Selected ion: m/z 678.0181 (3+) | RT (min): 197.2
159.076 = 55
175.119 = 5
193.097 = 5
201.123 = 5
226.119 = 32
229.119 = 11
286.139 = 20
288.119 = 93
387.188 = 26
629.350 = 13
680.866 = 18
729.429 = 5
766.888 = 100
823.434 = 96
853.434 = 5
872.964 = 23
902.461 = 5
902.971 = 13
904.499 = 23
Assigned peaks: 629.350 [y4] | 904.499 [y6] | 680.866 [y10^2] | 766.888 [y12^2] | 823.434 [y13^2] | 872.964 [y14^2] | 159.076 [b2] | 288.119 [b3] | 387.188 [b4] | 201.123 [internal EV-CO] | 229.119 [internal EV] | 286.139 [internal GEV]
Ranking:
  TGEVLGDLDEVFKYYRK (confidence 0.90)
Mods: none; Chemical formula: C93H142N22O29; Monoisotopic mass: 2031.0313 Da; Precursor mass error: +0.6 ppm; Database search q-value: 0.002; From protein: Glutamate synthase [NADPH] large chain (gltB, Q88CV4); Neutral mass: 2031.032 Da; Order taken from the database: T1-G2, G6-D7, L8-V11, F12-K13, Y14-K17

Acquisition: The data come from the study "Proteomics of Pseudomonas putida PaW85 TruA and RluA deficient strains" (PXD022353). Material from Pseudomonas putida KT2440 was analysed. The proteins were cleaved with trypsin. Recorded on LTQ Orbitrap XL.